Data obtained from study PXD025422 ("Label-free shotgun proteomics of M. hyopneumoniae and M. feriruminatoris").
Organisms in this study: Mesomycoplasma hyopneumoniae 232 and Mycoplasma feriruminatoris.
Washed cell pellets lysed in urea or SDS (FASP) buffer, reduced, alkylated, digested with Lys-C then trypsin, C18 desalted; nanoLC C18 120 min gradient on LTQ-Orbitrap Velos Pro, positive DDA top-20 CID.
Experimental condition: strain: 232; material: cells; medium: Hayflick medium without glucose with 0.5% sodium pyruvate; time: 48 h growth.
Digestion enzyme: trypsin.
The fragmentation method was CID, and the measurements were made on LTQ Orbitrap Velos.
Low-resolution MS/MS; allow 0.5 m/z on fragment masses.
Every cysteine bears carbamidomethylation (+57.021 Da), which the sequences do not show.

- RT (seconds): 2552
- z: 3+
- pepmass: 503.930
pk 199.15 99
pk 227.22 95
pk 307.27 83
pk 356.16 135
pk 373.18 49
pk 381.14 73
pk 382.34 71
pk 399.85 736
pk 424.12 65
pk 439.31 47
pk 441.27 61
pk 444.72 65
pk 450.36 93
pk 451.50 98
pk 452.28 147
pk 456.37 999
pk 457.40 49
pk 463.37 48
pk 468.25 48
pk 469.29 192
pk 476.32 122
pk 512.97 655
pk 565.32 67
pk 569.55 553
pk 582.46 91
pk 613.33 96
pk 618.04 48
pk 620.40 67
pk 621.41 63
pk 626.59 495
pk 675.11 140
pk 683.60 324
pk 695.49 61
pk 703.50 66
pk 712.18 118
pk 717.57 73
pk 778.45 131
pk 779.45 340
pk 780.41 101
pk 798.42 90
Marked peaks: 476.32 y4, 613.33 y5, 307.27 y5++, 798.42 y7, 399.85 y7++, 456.37 y8++, 512.97 y9++, 569.55 y10++, 626.59 y11++, 683.60 y12++, 712.18 y13++, 373.18 b4, 356.16 b4-NH3, 468.25 b5-H2O, 582.46 b6-NH3, 695.49 b7-NH3, 469.29 b5-NH3 or y13-H2O+++
Assignment: SGNNLLLGQHATER, high, 99%
Theoretical neutral mass: 1508.7696 Da; Explained intensity: 70%; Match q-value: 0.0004; Protein match: PDxFFG protein (mhp165, Q601N7); Organism: Mesomycoplasma hyopneumoniae; Precursor neutral mass: 1508.768 Da; Residues the ladder does not order: G8-Q9, A11-R14